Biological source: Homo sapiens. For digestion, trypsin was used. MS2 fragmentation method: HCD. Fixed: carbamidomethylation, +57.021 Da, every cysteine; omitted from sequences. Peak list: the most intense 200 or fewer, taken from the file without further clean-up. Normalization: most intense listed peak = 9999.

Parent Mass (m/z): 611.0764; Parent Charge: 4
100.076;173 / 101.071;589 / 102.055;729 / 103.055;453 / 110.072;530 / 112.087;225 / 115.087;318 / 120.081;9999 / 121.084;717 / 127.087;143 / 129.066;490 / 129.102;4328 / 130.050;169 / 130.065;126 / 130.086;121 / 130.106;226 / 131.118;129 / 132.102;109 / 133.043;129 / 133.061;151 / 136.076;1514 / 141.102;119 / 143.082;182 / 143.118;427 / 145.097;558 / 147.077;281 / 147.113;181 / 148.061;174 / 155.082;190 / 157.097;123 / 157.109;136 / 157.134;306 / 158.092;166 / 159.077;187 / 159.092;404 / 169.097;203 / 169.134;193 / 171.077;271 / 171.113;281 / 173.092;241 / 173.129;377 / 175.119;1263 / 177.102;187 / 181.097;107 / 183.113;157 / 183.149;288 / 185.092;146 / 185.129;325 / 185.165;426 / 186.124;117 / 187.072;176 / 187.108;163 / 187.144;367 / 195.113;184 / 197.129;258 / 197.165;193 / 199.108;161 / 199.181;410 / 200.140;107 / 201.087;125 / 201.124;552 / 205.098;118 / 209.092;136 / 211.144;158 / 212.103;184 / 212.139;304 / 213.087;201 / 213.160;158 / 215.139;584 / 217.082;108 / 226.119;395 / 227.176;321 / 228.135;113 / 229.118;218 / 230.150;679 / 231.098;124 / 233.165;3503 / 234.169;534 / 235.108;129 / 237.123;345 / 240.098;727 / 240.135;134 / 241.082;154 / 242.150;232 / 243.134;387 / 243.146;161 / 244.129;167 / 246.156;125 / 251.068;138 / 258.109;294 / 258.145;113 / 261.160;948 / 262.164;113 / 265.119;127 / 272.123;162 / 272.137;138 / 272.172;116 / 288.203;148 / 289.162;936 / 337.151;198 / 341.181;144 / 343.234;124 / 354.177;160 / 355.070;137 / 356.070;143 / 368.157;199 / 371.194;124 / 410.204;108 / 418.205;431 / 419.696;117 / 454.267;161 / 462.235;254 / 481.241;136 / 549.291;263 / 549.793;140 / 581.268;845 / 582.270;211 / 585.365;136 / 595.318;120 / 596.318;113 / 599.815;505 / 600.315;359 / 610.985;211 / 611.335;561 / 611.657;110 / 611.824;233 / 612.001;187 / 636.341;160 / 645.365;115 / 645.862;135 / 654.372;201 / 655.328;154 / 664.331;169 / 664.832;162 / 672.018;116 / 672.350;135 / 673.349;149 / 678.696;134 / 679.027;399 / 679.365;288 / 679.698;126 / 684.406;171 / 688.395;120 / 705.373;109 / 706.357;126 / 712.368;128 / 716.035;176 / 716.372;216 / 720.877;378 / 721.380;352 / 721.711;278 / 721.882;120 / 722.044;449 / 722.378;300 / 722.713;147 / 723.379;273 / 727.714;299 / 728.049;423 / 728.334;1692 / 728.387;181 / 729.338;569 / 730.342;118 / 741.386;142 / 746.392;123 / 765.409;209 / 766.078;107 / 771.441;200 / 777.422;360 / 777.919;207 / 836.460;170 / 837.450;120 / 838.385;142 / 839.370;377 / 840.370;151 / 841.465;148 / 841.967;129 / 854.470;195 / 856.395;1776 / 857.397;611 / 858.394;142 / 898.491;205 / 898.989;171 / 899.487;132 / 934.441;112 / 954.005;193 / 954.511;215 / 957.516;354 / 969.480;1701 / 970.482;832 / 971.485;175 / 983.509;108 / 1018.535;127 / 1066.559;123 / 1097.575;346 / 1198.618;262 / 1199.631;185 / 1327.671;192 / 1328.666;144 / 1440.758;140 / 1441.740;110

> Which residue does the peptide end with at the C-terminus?
R, that is, arginine.

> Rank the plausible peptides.
1. FLEQQNKLLETKLQFYQ[Deamidated]NR | fairly confident
2. FLEQQNKLLETKLQFYQN[Deamidated]R | doubtful
The doubt is over which residue is modified.

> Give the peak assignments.
- 175.119: y1
- 289.162: y2
- 418.205: y3
- 581.268: y4
- 728.334: y5
- 856.395: y6
- 969.480: y7
- 1097.575: y8
- 549.291: y8²⁺
- 1198.618: y9
- 599.815: y9²⁺
- 1327.671: y10
- 664.331: y10²⁺
- 1440.758: y11
- 720.877: y11²⁺
- 777.422: y12²⁺
- 841.465: y13²⁺
- 898.491: y14²⁺
- 727.714: y17³⁺
- 765.409: y18³⁺
- 261.160: b2
- 157.109: y1-H2O
- 158.092: y1-NH3
- 272.137: y2-NH3
- 839.370: y6-NH3
- 655.328: y10-H2O²⁺
- 712.368: y11-NH3²⁺
- 954.005: y15-NH3²⁺
- 233.165: a2
- 199.181: LL-CO internal
- 212.139: TK-H2O internal
- 213.087: ET-H2O internal
- 215.139: LE-CO internal
- 227.176: LL internal
- 230.150: TK internal
- 231.098: ET internal
- 240.098: EQ-H2O internal
- 242.150: LQ internal
- 243.134: LE internal
- 243.146: NK internal
- 258.109: EQ internal
- 343.234: TKL internal
- 371.194: LEQ internal
- 101.071: imm Q
- 102.055: imm E
- 112.087: imm R-NH3
- 120.081: imm F
- 136.076: imm Y
- 121.084: imm F 13C
- 234.169: a2 13C
- 262.164: b2 13C
- 549.793: y8²⁺ 13C
- 582.270: y4 13C
- 600.315: y9²⁺ 13C
- 664.832: y10²⁺ 13C
- 721.380: y11²⁺ 13C
- 721.882: y11²⁺ 13C2
- 728.049: y17³⁺ 13C
- 728.387: y17³⁺ 13C2
- 729.338: y5 13C
- 730.342: y5 13C2
- 777.919: y12²⁺ 13C
- 840.370: y6-NH3 13C
- 841.967: y13²⁺ 13C
- 857.397: y6 13C
- 858.394: y6 13C2
- 898.989: y14²⁺ 13C
- 899.487: y14²⁺ 13C2
- 954.511: y15-NH3²⁺ 13C
- 970.482: y7 13C
- 971.485: y7 13C2
- 1199.631: y9 13C
- 1328.666: y10 13C

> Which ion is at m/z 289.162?
The peak at m/z 289.162 comes from y2, that is, the last 2 residues (NR), charge 1+.